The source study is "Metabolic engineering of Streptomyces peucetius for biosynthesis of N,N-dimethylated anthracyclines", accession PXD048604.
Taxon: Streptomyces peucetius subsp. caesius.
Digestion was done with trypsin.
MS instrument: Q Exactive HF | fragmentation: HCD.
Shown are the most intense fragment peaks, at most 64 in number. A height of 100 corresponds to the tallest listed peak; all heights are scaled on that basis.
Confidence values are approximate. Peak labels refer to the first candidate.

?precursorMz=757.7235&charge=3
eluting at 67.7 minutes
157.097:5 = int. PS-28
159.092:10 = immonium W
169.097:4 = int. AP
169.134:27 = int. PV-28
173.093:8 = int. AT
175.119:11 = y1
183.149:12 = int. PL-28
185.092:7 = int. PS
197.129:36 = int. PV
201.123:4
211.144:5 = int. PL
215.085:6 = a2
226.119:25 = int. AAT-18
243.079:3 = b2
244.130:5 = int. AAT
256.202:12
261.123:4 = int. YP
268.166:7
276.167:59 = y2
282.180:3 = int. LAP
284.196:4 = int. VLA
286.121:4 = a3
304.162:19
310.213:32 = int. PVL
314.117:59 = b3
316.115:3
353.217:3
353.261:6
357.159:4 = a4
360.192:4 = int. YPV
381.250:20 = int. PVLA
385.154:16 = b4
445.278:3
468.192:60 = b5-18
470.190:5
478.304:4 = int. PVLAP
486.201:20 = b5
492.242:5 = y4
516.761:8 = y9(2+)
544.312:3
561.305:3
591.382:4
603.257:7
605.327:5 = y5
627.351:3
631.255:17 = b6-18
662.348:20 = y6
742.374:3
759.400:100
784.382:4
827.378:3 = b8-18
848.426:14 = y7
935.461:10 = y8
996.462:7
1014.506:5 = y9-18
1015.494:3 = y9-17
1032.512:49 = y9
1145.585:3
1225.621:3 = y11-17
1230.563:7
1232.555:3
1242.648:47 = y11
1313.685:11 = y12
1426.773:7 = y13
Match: C(pyrocam)VAATYPVLAPLPSWGLTDTR
Reliability: 0.75
Competing matches: anything else 0.25
Observed mass: 2270.149 Da